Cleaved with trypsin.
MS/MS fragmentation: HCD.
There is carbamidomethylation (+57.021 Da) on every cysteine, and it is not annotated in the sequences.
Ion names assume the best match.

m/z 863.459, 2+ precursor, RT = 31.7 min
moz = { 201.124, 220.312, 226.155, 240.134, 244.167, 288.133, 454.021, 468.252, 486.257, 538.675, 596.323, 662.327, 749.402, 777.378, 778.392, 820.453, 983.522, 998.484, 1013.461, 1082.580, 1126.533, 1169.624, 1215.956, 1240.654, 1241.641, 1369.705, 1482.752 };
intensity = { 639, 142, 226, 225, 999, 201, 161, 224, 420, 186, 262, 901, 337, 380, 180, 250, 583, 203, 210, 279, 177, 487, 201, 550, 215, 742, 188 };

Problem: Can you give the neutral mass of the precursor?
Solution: 1724.903 Da, the result of (m/z minus 1.00728) times 2.

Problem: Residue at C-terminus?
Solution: Lysine (K).

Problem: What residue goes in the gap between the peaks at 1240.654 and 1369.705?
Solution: Peak-to-peak difference 129.051; matches glutamate (E), residue mass 129.043.

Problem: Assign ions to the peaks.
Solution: 244.167 is y2; 820.453 is y7; 983.522 is y8; 1169.624 is y10; 1240.654 is y11; 1369.705 is y12; 749.402 is y13²⁺; 486.257 is b4; 1482.752 is b13; 226.155 is y2-H2O; 201.124 is a2

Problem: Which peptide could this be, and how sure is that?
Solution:
1. DIKEASVYSTFQLPK (99%)